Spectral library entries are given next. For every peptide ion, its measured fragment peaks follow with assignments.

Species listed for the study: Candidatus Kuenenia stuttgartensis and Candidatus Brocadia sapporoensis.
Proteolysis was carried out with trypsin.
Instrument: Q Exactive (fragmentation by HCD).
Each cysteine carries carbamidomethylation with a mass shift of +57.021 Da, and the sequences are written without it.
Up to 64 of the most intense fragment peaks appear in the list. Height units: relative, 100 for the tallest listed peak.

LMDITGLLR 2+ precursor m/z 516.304
86.097 (100.0) <immonium L/I>
169.134 (20.3)
120.082 (19.7)
72.082 (17.6)
129.103 (15.9)
199.181 (15.0)
217.138 (14.2) <a_2>
787.471 (11.9) <y_7>
84.082 (10.5)
136.076 (10.1)
110.072 (8.0)
227.176 (7.8)
175.120 (7.7) <y_1>
84.045 (7.3)
102.056 (7.1)
805.487 (6.7)
147.113 (6.1)
559.361 (6.1) <y_5>
672.443 (5.6) <y_6>
130.087 (4.6)
201.124 (4.6)
545.332 (4.4)
233.165 (4.4)
159.092 (4.0)
300.158 (3.8)
447.224 (3.7)
144.082 (3.7)
104.054 (3.7) <immonium M>
246.183 (3.6)
101.072 (3.5)
458.310 (3.3) <y_4>
187.145 (3.3)
360.159 (3.2) <b_3>
215.140 (3.2)
143.119 (3.1)
74.061 (3.0) <immonium T>
261.161 (2.9)
658.417 (2.8)
187.072 (2.7)
918.514 (2.6) <y_8>
173.129 (2.5)
245.132 (2.4) <b_2>
155.082 (2.2)
134.994 (2.2)
85.011 (2.1)
130.066 (2.1)
185.093 (2.1)
89.061 (2.0)
88.040 (2.0) <immonium D>
157.135 (2.0)
161.129 (1.9)
171.114 (1.9)
243.135 (1.8)
413.240 (1.8)
133.087 (1.7)
159.077 (1.7)
144.103 (1.7)
185.166 (1.6)
87.056 (1.6)
169.061 (1.5)
158.093 (1.5) <y_1-NH3>
147.045 (1.5)
175.087 (1.4)
271.177 (1.4) <y_2-NH3>
Conf.: confident

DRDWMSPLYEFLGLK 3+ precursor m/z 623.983
136.076 (100.0) <immonium Y>
869.480 (86.7) <y_7>
791.315 (68.5) <b_6>
183.150 (66.4) <int PL-CO>
599.389 (63.5)
773.307 (62.8) <b_6-H2O>
317.219 (52.2) <y_3>
239.096 (49.7)
704.283 (47.6) <b_5>
129.103 (47.0) <y_1-H2O>
387.162 (43.0) <b_3>
706.419 (40.6) <y_6>
147.113 (39.4) <y_1>
577.374 (38.3) <y_5>
225.044 (37.1)
827.501 (35.7)
256.131 (35.2)
573.245 (35.1) <b_4>
293.115 (34.0) <int YE>
430.304 (33.9) <y_4>
763.313 (30.2)
159.092 (29.7) <immonium W>
712.473 (29.6)
676.289 (29.2) <a_5>
982.564 (28.8) <y_8>
314.646 (28.4)
211.145 (26.6) <int PL>
973.460 (25.2) <a_8>
306.132 (24.1)
299.063 (23.8)
143.119 (22.9) <int LG-CO>
1035.481 (21.9)
130.066 (21.8)
228.135 (21.0)
130.086 (19.3) <y_1-NH3>
186.124 (18.7)
295.105 (17.2)
1001.456 (17.0) <b_8>
260.198 (16.7) <y_2>
1079.616 (16.6) <y_9>
440.183 (16.4) <int YEF>
318.183 (15.6) <int FLG>
221.085 (15.4)
175.119 (15.4)
974.578 (14.4)
157.097 (13.5)
233.166 (13.4) <int FL-CO>
764.326 (13.1)
187.072 (12.3)
500.219 (12.0)
167.055 (11.9)
261.159 (11.6) <int FL>
369.124 (11.5)
265.119 (11.2) <int YE-CO>
403.200 (11.2)
173.129 (10.5)
421.687 (10.4)
255.110 (10.3) <b_2-NH3>
171.113 (10.3) <int LG>
545.251 (10.3) <a_4>
201.124 (10.2)
272.136 (10.1) <b_2>
214.120 (9.8)
243.134 (9.5)
Conf.: confident

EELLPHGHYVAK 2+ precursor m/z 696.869
259.093 (100.0) <b_2>
129.103 (50.2) <y_1-H2O>
908.475 (46.6) <y_8>
547.286 (43.6)
372.179 (42.0) <b_3>
110.072 (30.9) <immonium H>
136.076 (28.1) <immonium Y>
147.114 (24.1) <y_1>
218.151 (24.0) <y_2>
592.266 (20.9) <int PHGHY>
354.168 (20.7) <b_3-H2O>
674.364 (18.9) <y_6>
691.334 (18.2) <int PHGHYV>
384.054 (18.1)
157.098 (17.2)
111.045 (16.9)
241.082 (15.9) <b_2-H2O>
231.098 (14.9) <a_2>
634.307 (14.5)
130.087 (13.3) <y_1-NH3>
895.414 (13.0)
762.377 (12.5)
660.370 (12.2)
358.153 (12.0) <int GHY>
406.215 (11.8) <y_7^2>
781.376 (11.5)
364.048 (11.4)
894.468 (11.4)
823.435 (11.2)
242.114 (11.0)
173.019 (10.6)
811.427 (10.4) <y_7>
890.442 (10.1)
326.172 (10.1)
185.093 (10.1)
454.742 (9.6) <y_8^2>
429.200 (9.0) <int PHGH>
496.739 (8.6)
171.077 (8.6)
292.167 (8.3)
149.010 (8.3)
175.120 (8.2)
247.058 (7.8)
235.120 (7.8) <int PH>
161.129 (7.2)
235.058 (7.0)
102.056 (6.8) <a_1>
195.089 (6.6) <int HG>
386.022 (6.6)
480.281 (6.5) <y_4>
161.093 (6.4)
414.246 (6.3)
204.135 (6.3)
362.073 (6.2)
457.221 (6.0) <int GHYV>
793.416 (5.9)
763.358 (5.9)
199.181 (5.8)
564.270 (5.8)
663.330 (5.4)
401.204 (5.4)
143.119 (5.3)
335.059 (5.3)
411.208 (5.2)
Conf.: confident

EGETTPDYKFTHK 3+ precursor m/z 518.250
299.063 (100.0)
129.103 (66.0) <y_1-H2O>
167.056 (32.1)
110.072 (26.3) <immonium H>
120.082 (26.1) <immonium F>
344.978 (26.0)
213.088 (24.3)
185.093 (22.9)
130.087 (21.3) <y_1-NH3>
199.181 (19.6)
147.113 (19.6) <y_1>
169.062 (19.1) <b_2-H2O>
175.121 (17.9)
136.076 (17.7) <immonium Y>
415.039 (15.4)
149.046 (12.8)
359.030 (12.1)
376.725 (11.8)
532.289 (11.5) <y_4>
660.392 (10.9) <y_5>
327.192 (10.8)
239.096 (10.6)
807.411 (10.0)
317.052 (9.8)
159.077 (9.5) <a_2>
823.449 (9.3) <y_6>
187.072 (9.2) <b_2>
130.050 (8.9)
659.391 (8.9)
141.067 (8.6)
509.262 (8.5) <y_8-H2O^2>
270.110 (8.4)
281.053 (8.1)
157.097 (7.9)
284.173 (7.8) <y_2>
298.105 (7.7) <b_3-H2O>
191.119 (7.2)
938.477 (7.0) <y_7>
167.082 (6.9)
219.113 (6.9)
546.304 (6.8)
412.230 (6.7) <y_6^2>
175.108 (6.7)
431.276 (6.6)
1035.534 (6.6) <y_8>
272.172 (6.6)
746.405 (6.5)
141.102 (6.3)
772.478 (6.2)
381.143 (5.6)
227.176 (5.6)
223.064 (5.5)
681.376 (5.4)
653.376 (5.3)
201.124 (5.2)
464.181 (5.1)
780.442 (5.1)
266.162 (5.0) <y_2-H2O>
143.118 (5.0)
149.009 (5.0)
203.104 (4.9)
335.064 (4.9)
185.166 (4.6)
509.758 (4.5) <y_8-NH3^2>
Conf.: confident